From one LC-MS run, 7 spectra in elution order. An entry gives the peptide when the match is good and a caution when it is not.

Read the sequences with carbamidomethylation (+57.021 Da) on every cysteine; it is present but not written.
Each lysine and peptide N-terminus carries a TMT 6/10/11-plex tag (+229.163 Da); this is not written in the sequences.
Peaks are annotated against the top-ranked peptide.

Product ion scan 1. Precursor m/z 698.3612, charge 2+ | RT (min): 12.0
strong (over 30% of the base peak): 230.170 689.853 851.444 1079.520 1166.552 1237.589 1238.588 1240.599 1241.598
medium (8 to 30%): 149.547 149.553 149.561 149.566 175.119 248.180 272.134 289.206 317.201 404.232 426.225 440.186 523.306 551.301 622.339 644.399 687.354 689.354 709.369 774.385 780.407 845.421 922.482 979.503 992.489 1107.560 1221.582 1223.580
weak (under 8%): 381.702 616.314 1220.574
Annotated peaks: y1 at 175.12, y6 at 616.31, y7 at 687.35, y8 at 774.39, y9 at 845.42, y10 at 992.49, y11 at 1079.52, b1 at 317.20, b2 at 404.23, b3 at 551.30, b4 at 622.34, b5 at 709.37, b6 at 780.41, b7 at 851.44, b8 at 922.48, b9 at 979.50, b10 at 1107.56, y2-NH3 at 272.13, a1 at 289.21, a3 at 523.31, precursor-H2O++ at 689.35, precursor-NH3++ at 689.85, intact tag at 230.17
Assignment: SSFASAAAGQNR
How sure: confident
Alternatives: none in contention
Mods: only the fixed ones
Explained intensity: 54%
From protein: GYF domain-containing protein (CTHT_0064880, G0SG34)
Taxon: Chaetomium thermophilum
Stretches of unproven order: none

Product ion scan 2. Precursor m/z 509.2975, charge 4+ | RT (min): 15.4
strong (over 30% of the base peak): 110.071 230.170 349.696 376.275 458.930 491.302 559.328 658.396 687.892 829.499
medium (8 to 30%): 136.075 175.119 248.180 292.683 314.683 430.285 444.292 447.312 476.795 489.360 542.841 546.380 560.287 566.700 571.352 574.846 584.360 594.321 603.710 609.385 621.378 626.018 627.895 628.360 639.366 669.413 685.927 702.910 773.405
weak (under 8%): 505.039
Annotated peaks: y1 at 376.28, y2 at 491.30, y3 at 628.36, y3++ at 314.68, y5++ at 574.85, y6++ at 639.37, y7++ at 687.89, y7+++ at 458.93, b2 at 430.29, b3 at 559.33, b4 at 658.40, b7++ at 621.38, b8++ at 702.91, PEK internal at 584.36, immonium H at 110.07, immonium Y at 136.08, intact tag at 230.17
Assignment: SIEVPEKYHDK picked at isotope +2
How sure: confident
Alternatives: none in contention
Mods: only the fixed ones
Explained intensity: 60%
From protein: Putative SCP160 protein (CTHT_0044100, G0S906)
Taxon: Chaetomium thermophilum
Stretches of unproven order: S1-I2

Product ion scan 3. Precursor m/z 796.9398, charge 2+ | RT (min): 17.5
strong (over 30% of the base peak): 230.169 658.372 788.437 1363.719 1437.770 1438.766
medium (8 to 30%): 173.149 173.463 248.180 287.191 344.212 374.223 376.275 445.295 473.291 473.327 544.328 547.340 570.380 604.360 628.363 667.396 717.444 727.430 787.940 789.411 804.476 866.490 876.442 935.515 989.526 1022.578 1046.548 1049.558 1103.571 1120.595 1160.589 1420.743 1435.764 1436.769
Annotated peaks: -
Assignment: unidentified

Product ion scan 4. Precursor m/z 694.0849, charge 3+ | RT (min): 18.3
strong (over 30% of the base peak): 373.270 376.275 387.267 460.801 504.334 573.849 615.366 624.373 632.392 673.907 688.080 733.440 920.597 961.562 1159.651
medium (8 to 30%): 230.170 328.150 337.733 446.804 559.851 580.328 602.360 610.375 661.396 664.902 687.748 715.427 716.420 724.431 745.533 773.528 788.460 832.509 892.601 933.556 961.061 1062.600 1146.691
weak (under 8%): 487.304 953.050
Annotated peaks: y1 at 376.28, y2 at 504.33, y3 at 632.39, y4 at 733.44, y5 at 832.51, y6 at 933.56, y7 at 1062.60, y8 at 1159.65, y8++ at 580.33, b2++ at 337.73, b3 at 773.53, b3++ at 387.27, b4 at 920.60, b4++ at 460.80, b6 at 1146.69, b6++ at 573.85, b7++ at 624.37, b8++ at 673.91, b9++ at 724.43, b10++ at 788.46, y2-NH3 at 487.30, y3-NH3 at 615.37, y4-H2O at 715.43, y4-NH3 at 716.42, b8-H2O++ at 664.90, a3 at 745.53, a4 at 892.60, precursor-H2O+++ at 687.75, precursor-NH3+++ at 688.08, PET internal at 328.15, intact tag at 230.17
Assignment: KSVFPETVTQQK picked at isotope +1
How sure: confident
Alternatives: none in contention
Mods: only the fixed ones
Explained intensity: 85%
From protein: Peptide hydrolase (CTHT_0036100, G0S799)
Taxon: Chaetomium thermophilum
Stretches of unproven order: K1-S2

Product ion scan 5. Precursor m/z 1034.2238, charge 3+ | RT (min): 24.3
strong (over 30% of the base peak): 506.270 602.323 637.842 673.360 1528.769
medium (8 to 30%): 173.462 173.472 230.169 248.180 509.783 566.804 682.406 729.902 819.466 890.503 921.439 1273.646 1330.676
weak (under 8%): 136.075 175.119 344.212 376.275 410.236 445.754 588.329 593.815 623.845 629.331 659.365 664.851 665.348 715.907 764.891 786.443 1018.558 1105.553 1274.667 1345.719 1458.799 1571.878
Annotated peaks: y1 at 175.12, y4 at 506.27, y9 at 921.44, y11 at 1105.55, y13 at 1273.65, y14 at 1330.68, y16 at 1528.77, y16++ at 764.89, b1 at 344.21, b4 at 682.41, b5 at 819.47, b5++ at 410.24, b6 at 890.50, b6++ at 445.75, b7 at 1018.56, b7++ at 509.78, b8++ at 566.80, b9++ at 602.32, b10 at 1274.67, b10++ at 637.84, b11 at 1345.72, b11++ at 673.36, b12 at 1458.80, b12++ at 729.90, b13 at 1571.88, b13++ at 786.44, b9-NH3++ at 593.82, b10-NH3++ at 629.33, b11-NH3++ at 664.85, immonium Y at 136.08, intact tag at 230.17, b11-NH3++ isotope at 665.35
Assignment: NPQLHAQNAAALLPTGPAALGTAADPAYR picked at isotope +1
How sure: confident
Alternatives: none in contention
Mods: only the fixed ones
Explained intensity: 88%
From protein: Uncharacterized protein (CTHT_0022800, G0S4H1)
Taxon: Chaetomium thermophilum
Stretches of unproven order: P2-L4, P14-T15, P17-A18, A19-L20, G21-D25, P26-Y28

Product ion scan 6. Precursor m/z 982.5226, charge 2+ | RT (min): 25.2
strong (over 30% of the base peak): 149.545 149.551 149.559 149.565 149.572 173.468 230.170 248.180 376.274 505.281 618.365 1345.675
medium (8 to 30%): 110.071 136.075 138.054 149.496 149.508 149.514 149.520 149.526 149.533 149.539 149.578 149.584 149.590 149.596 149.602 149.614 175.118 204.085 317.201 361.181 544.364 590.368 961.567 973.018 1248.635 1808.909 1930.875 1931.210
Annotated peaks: y1 at 175.12, y3 at 361.18, y11 at 1248.64, y12 at 1345.68, b1 at 317.20, b3 at 505.28, b4 at 618.37, a4 at 590.37, precursor-H2O++ at 973.02, intact tag at 230.17
Assignment: SSTLPQSSVMILEGER picked at isotope +1
How sure: probable
Alternatives: none in contention
Mods: only the fixed ones
Explained intensity: 28%
From protein: Hypercellular protein hypA-like protein (CTHT_0028180, G0S7H7)
Taxon: Chaetomium thermophilum
Stretches of unproven order: S2-T3, Q6-E13, G14-E15

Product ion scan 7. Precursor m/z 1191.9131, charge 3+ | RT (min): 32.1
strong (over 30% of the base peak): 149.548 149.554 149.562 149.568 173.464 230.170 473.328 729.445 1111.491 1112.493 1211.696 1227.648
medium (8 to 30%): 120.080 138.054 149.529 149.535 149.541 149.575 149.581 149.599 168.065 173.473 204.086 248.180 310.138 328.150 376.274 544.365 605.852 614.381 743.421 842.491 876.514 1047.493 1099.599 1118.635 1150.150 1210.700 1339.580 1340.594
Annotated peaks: y1 at 376.27, y3 at 614.38, y4 at 743.42, y5 at 842.49, y9 at 1210.70, y9++ at 605.85, b8 at 1111.49, b10 at 1339.58, b8-CH4SO at 1047.49, immonium F at 120.08, intact tag at 230.17, b8 isotope at 1112.49, y9 isotope at 1211.70, b10 isotope at 1340.59
Assignment: AFM(+15.99)TDDGQPMPTEFFLSSDPSAIVEHTK picked at isotope +1
How sure: probable
Alternatives: none in contention
Mods: oxidation on M3
Explained intensity: 36%
From protein: glutamine--fructose-6-phosphate transaminase (isomerizing) (CTHT_0003740, G0RZP9)
Taxon: Chaetomium thermophilum
Stretches of unproven order: A1-Q8, P9-M10, P11-D19, P20-I23, H26-T27

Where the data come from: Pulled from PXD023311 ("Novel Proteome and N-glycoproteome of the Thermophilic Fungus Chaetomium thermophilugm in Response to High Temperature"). Sample origin: Thermochaetoides thermophila. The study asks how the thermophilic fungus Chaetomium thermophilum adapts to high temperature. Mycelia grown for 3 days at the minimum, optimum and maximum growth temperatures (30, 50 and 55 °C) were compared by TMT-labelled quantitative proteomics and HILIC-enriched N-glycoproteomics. Protein cleavage by trypsin. Instrument used: Q Exactive Plus. Fragmentation used: HCD.